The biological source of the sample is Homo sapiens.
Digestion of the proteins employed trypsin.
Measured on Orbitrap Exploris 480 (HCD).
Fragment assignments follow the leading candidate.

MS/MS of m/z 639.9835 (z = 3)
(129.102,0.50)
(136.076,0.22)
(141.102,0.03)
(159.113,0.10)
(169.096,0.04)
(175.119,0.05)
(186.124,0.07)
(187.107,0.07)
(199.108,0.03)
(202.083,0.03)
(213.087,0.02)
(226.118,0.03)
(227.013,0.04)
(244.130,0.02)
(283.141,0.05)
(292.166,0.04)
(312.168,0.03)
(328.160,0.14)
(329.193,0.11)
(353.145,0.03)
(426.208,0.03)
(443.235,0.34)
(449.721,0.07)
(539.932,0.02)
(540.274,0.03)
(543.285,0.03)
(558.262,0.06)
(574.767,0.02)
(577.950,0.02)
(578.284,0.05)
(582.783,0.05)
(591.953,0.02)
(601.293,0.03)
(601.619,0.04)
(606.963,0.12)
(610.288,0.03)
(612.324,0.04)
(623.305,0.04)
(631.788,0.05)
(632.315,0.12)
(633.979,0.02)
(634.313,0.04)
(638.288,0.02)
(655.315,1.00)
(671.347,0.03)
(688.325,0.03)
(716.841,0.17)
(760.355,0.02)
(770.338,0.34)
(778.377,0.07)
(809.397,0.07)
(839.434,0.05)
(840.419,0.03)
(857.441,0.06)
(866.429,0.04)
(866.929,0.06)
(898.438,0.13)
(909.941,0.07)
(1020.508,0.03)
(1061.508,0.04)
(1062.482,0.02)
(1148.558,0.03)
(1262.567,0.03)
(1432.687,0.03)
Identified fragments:
655.315	y6
770.338	y7
443.235	y4
136.076	imm Y
716.841	y13²⁺
328.160	y6²⁺
898.438	y8
606.963	y16³⁺
632.315	b11²⁺
329.193	y3
159.113	a2
187.107	b2
909.941	y16²⁺
449.721	y8²⁺
809.397	y14²⁺
857.441	b8
558.262	y5
866.929	y15²⁺ 13C
175.119	y1
631.788	y11²⁺
283.141	b3-H2O
839.434	b8-H2O
1061.508	y9
634.313	precursor-NH3³⁺
623.305	b11-H2O²⁺
866.429	y15²⁺
292.166	int(YK)
169.096	b2-H2O
543.285	b5
1020.508	b9
840.419	b8-NH3
312.168	y3-NH3
426.208	y4-NH3
202.083	int(SN)
1432.687	y13
688.325	y12²⁺
1262.567	y11
244.130	int(KD)
574.767	y10²⁺
633.979	precursor-H2O³⁺
638.288	y6-NH3
213.087	int(DP)
577.950	y15³⁺
ID: VSNK[+57.0215]GLNSYKDPDNPGR
How sure: 90%
Chemical formula: C80H128N26O29
Backbone bonds with an ion: 15 of 16
Protein match: Histone acetyltransferase KAT6A (KAT6A, Q92794)
Organism: Homo sapiens
Order not fixed by the main ion series: P15-G16